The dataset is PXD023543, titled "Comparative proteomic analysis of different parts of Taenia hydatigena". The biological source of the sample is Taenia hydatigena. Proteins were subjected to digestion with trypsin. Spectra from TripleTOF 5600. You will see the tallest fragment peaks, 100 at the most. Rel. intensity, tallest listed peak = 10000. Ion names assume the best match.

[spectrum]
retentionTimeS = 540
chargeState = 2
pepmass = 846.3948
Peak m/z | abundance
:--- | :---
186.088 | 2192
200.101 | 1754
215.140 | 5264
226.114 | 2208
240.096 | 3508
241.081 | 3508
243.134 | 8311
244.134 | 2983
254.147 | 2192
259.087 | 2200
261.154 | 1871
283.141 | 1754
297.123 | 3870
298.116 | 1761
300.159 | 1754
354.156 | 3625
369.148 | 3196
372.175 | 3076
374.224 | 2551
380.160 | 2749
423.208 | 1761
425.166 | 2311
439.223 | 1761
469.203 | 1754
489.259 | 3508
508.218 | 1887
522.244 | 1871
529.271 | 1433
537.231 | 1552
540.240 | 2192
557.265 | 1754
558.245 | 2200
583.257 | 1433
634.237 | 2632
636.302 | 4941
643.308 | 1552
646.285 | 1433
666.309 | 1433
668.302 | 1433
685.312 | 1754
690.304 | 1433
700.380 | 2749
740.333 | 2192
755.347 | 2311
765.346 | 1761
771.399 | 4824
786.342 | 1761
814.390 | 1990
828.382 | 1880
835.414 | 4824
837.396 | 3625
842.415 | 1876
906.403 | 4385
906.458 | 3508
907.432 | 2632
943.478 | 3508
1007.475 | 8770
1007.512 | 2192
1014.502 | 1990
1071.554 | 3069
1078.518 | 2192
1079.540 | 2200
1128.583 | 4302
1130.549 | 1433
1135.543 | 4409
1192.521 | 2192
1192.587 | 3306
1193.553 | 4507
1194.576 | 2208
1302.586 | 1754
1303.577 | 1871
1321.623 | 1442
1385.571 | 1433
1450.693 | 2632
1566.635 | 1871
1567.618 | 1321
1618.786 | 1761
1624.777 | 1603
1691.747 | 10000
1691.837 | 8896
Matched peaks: y2 +NK (261.154), y4 +DL (489.259), y5 +M(+15.99) (636.302), y7 +AQ (835.414), y9 +TA (1007.475), y10 +A (1078.518), y11 +G (1135.543), b2 +LE (243.134), b3 +E (372.175), b5 +QG (557.265), b7 +GA (685.312), y7-CH4SO (771.399), y9-CH4SO (943.478), y13-H2O (1302.586), y13-NH3 (1303.577), b5-NH3 (540.240), b7-NH3 (668.302), a2 (215.140), precursor-H2O^2+ (837.396), int GGA (186.088)
Likeliest peptide: LEEQGGATAAQM(+15.99)DLNK (very high, 99%)
Calculated monoisotopic mass: 1690.7832 Da; Precursor error: -4.8 ppm; Explained intensity: 32%; Backbone bonds with an ion: 9 of 15; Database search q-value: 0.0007; Stretches of unproven order: L1-E2, Q4-G5, T8-A9, A10-Q11, D13-L14, N15-K16